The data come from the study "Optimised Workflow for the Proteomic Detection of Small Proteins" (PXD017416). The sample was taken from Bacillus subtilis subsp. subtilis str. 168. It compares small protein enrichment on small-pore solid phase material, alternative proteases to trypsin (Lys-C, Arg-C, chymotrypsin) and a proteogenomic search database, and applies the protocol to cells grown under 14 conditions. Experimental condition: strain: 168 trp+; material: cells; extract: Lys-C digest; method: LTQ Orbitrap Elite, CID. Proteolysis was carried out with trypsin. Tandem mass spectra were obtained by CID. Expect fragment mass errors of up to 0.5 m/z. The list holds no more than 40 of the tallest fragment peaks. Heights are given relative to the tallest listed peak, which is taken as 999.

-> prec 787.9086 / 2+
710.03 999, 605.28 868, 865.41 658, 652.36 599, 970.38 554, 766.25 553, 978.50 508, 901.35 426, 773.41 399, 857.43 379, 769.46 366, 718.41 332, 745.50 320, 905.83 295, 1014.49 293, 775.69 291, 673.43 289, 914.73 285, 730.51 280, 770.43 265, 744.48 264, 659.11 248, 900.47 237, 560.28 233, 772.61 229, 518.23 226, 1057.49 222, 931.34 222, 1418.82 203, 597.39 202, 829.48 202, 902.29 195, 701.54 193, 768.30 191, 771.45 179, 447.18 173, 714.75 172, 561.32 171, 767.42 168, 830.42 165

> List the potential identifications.
- [Carbamyl]-IDPDILFISANEGK 0.85

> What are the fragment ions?
mz,ion
447.18,y4
518.23,y5
605.28,y6
718.41,y7
865.41,y8
978.50,y9
652.36,y12++
1418.82,y13
710.03,y13++
597.39,b5
857.43,b7
970.38,b8
1057.49,b9
829.48,a7

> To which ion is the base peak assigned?
The annotation at m/z 710.03 is y13++, which stands for the last 13 residues (DPDILFISANEGK), charge 2+.

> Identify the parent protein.
Fe(3+)-citrate-binding protein YfmC (yfmC, O34348), residues 248 to 261.